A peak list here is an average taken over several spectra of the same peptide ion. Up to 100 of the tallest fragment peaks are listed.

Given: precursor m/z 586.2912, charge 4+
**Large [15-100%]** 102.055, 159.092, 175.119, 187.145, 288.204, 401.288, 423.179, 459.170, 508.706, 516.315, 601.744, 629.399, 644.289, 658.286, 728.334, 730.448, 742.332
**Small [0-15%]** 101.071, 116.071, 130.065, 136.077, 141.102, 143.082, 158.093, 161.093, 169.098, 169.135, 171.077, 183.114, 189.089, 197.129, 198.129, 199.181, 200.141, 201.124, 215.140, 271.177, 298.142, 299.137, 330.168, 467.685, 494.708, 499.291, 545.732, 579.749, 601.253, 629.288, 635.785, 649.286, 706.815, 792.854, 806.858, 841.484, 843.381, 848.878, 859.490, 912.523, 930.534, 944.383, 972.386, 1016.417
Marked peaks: 175.119 y1 +R, 288.204 y2 +I, 401.288 y3 +L, 516.315 y4 +D, 629.399 y5 +L, 730.448 y6 +T, 859.490 y7 +E, 930.534 y8 +A, 189.089 b2 +ST, 1016.417 b9, 158.093 y1-NH3, 271.177 y2-NH3, 499.291 y4-NH3, 841.484 y7-H2O, 912.523 y8-H2O, 171.077 b2-H2O, 299.137 b3-H2O, 161.093 a2, 141.102 int. PA-CO, 169.098 int. PA, 187.145 int. TL-CO, 197.129 int. TL-H2O, 215.140 int. TL, 298.142 int. PAE, 330.168 int. TLD, 101.071 imm Q, 102.055 imm E, 136.077 imm Y, 159.092 imm W
Assignment: STQVYGQDVWLPAETLDLIR, carrying a potassium ion in place of a proton (+37.956 Da) at an undetermined site 0.99

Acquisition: Derived from Escherichia coli. Tandem mass spectra were obtained by HCD.